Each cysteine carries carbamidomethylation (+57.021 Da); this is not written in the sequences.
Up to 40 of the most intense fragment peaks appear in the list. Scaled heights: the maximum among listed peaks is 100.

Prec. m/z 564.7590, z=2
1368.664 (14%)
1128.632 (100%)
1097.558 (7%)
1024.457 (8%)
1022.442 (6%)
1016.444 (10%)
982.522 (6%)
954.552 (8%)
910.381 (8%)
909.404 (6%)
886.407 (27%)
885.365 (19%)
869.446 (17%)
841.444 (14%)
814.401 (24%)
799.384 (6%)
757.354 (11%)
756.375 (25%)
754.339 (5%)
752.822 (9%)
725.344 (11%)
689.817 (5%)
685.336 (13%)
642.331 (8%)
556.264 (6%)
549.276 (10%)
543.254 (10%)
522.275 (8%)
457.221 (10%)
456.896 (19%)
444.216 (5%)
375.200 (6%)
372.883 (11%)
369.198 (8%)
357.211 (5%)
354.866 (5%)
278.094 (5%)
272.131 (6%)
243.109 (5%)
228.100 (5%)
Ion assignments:
375.200  y3 +AER
522.275  y4 +F
685.336  y5 +Y
799.384  y6 +N
886.407  y7 +S
243.109  b2 +NQ
Possible identities: {"NQSNYFAER": 0.90}
Modified residues: none
Calculated monoisotopic mass: 1127.4996 Da
Cleavages seen: 5 of 8
Observed mass: 1127.503 Da
Order not fixed by the main ion series: N1-Q2, A7-R9

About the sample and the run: Biological source: Oncorhynchus mykiss. Sample conditions: material: posterior intestinal mucosa; treatment: mock exposure (sterile tryptic soya broth); time: 3 days post exposure; extract: FASP tryptic digest. The digest was prepared with trypsin. What were the spectra measured on? TripleTOF 5600.